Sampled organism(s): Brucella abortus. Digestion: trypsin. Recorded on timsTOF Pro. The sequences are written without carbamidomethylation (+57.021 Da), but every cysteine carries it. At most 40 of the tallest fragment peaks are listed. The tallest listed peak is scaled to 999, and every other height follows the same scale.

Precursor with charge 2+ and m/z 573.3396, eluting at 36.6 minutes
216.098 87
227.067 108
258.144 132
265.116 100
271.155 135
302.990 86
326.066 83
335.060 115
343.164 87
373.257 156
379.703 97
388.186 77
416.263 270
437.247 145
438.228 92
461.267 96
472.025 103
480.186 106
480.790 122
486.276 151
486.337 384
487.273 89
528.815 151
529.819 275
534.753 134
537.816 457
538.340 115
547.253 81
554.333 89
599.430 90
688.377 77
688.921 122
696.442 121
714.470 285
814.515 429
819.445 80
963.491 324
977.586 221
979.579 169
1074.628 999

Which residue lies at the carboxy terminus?
The residue is arginine (R).

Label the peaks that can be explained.
373.257 (y3) | 486.337 (y4) | 599.430 (y5) | 814.515 (y7) | 977.586 (y8) | 1074.628 (y9) | 537.816 (y9^2) | 547.253 (b5) | 696.442 (y6-17) | 528.815 (y9-18^2) | 216.098 (internal TN)

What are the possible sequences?
APYTNILVVR
Confidence: 99%

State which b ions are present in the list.
b5.

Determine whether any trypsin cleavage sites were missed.
Zero.

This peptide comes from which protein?
Lipoprotein, YaeC family (BruAb1_2148, Q57A91), residues 213 to 222.